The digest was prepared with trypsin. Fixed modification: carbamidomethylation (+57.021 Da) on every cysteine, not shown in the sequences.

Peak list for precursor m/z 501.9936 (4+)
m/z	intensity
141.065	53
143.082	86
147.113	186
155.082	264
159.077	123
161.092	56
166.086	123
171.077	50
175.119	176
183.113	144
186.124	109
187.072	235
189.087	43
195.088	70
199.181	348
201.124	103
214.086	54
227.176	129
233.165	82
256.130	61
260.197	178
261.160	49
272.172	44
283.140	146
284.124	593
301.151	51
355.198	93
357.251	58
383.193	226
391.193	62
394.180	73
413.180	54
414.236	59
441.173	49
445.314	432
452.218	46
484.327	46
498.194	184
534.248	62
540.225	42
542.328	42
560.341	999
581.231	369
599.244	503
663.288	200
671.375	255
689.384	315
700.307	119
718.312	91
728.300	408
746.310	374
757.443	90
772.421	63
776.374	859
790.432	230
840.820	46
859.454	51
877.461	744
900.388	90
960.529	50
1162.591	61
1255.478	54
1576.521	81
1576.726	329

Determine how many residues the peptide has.
Residue count: 19.

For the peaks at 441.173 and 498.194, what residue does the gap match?
Subtraction gives 57.021, which matches the residue mass of glycine (G) (57.021).

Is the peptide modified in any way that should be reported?
Yes, it is modified: deamidation on N15.

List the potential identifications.
DSTHGTFPGEVSTEN(deam)GKLK (firm)

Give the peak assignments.
mz,ion
147.113,y1
260.197,y2
445.314,y4
560.341,y5
689.384,y6
790.432,y7
877.461,y8
1162.591,y11
441.173,b4
498.194,b5
599.244,b6
746.310,b7
900.388,b9
671.375,y6-H2O
772.421,y7-H2O
859.454,y8-H2O
581.231,b6-H2O
728.300,b7-H2O
413.180,b8-H2O(2+)
718.312,a7
141.065,int(GT-H2O)
155.082,int(PG)
159.077,int(GT)
161.092,int(ST-CO)
171.077,int(ST-H2O)
186.124,int(GK)
187.072,int(GE)
189.087,int(ST)
195.088,int(HG)
284.124,int(PGE)
301.151,int(N(deam)GK)
383.193,int(PGEV)
414.236,int(N(deam)GKL)

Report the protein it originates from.
Glyceraldehyde-3-phosphate dehydrogenase (P20287), residues 50 to 68; number of other genes with the same peptide: 1.

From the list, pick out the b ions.
b4, b5, b6, b7 and b9.